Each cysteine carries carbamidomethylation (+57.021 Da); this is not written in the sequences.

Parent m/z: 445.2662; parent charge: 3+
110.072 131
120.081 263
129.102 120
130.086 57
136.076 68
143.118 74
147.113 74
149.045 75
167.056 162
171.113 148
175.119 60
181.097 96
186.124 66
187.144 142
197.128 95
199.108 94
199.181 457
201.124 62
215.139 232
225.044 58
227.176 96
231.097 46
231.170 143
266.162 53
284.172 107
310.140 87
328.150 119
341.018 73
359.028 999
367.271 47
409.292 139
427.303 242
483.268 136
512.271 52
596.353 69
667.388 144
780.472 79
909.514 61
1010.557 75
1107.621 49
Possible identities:
- LIPTEIALAQHK [99%]
Chemical formula: C61H104N16O17
Mass error: +0.2 ppm
Backbone bonds with an ion: 9 of 11
From protein: Bile salt-activated lipase (Cel, Q64285)
Protein positions: 414-425
Taxon: Mus musculus
Measured neutral mass: 1332.777 Da
Residues whose order the peaks leave open: A9-Q10
Peak annotations:
ion	m/z
immonium H	110.07
y1-18	129.10
y1-17	130.09
y1	147.11
a2	199.18
b2	227.18
y2-18	266.16
y2	284.17
PTE-18 internal	310.14
PTE internal	328.15
y4	483.27
PTEIA internal	512.27
y5	596.35
y6	667.39
y7	780.47
y8	909.51
y9	1010.56
y10	1107.62

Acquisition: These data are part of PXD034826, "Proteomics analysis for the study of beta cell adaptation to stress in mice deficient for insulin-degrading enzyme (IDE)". The sample is from Mus musculus. The study asks how deficiency of insulin-degrading enzyme (IDE) affects protein homeostasis and the unfolded protein response in pancreatic beta cells. Islets from three IDE knockout and three wild-type non-obese diabetic (NOD) mice were compared by label-free proteomics, each sample injected three times. Islets (~100 per mouse) lysed in RIPA, ethanol-precipitated, reduced/alkylated (TCEP/CAA), trypsin digested; nanoLC on 50 cm C18 column, 180 min gradient, Q Exactive Plus, top-10 data-dependent HCD, triplicate injections. Recorded for this sample: strain: NOD; material: pancreatic islets. The digestion used trypsin. These are deconvoluted peaks, so an ion of higher charge, the precursor included, can appear at its 1+ m/z.